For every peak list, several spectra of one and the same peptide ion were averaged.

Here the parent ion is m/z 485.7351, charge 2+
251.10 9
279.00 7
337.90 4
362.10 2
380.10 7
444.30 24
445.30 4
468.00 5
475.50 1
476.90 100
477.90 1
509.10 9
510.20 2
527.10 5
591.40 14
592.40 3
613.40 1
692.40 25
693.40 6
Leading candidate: DYTFPTAR
Chance of being right: 90%
Modifications: none
Formula: C44H63N11O14
Monoisotopic mass: 969.4556 Da
Share of listed intensity explained: 96%
Protein: Alpha-S2-casein-like A (Csn1s2a, P02667)
Taxon: Rattus norvegicus
Order not shown by the fragments: D1-Y2, P5-R8
Matched peaks:
251.10 9 a2
279.00 7 b2
337.90 4 y6-H2O++
362.10 2 b3-H2O
380.10 7 b3
444.30 24 y4
445.30 4 y4 iso1
468.00 5 ?
475.50 1 ?
476.90 100 precursor-H2O++
477.90 1 ?
509.10 9 b4-H2O
510.20 2 b4-H2O iso1
527.10 5 b4
591.40 14 y5
592.40 3 y5 iso1
613.40 1 ?
692.40 25 y6
693.40 6 y6 iso1

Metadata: The sample was obtained from Rattus norvegicus. The spectra were recorded with CID fragmentation. Fragment m/z values are accurate only to about 0.5.